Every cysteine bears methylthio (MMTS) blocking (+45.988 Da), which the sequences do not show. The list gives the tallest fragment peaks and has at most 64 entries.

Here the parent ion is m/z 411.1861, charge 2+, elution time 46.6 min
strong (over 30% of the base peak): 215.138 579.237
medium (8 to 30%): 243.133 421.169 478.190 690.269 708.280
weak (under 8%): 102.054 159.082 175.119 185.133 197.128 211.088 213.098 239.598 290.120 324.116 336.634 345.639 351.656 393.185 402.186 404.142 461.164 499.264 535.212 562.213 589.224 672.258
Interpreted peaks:
175.119 → y_1 +R
324.116 → y_2 +C
421.169 → y_3 +P
478.190 → y_4 +G
239.598 → y_4²⁺
579.237 → y_5 +T
290.120 → y_5²⁺
708.280 → y_6 +E
243.133 → b_2 +LE
404.142 → y_3-NH3
461.164 → y_4-NH3
562.213 → y_5-NH3
690.269 → y_6-H2O
345.639 → y_6-H2O²⁺
215.138 → a_2
102.054 → imm(E)
What it could be:
1. LETGPCR (secure)
Modifications: only the fixed ones
Error: +0.6 ppm
Explained intensity: 90%
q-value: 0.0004
Order not fixed by the main ion series: none

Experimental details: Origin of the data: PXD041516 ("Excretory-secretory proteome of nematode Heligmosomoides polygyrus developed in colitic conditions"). The sample was obtained from Heligmosomoides polygyrus bakeri. Recorded for this sample: material: excretory-secretory products; time: L4 stage (6 days post infection). Protease for the digest: trypsin. The mass spectrometer used for acquisition was LTQ Orbitrap Elite.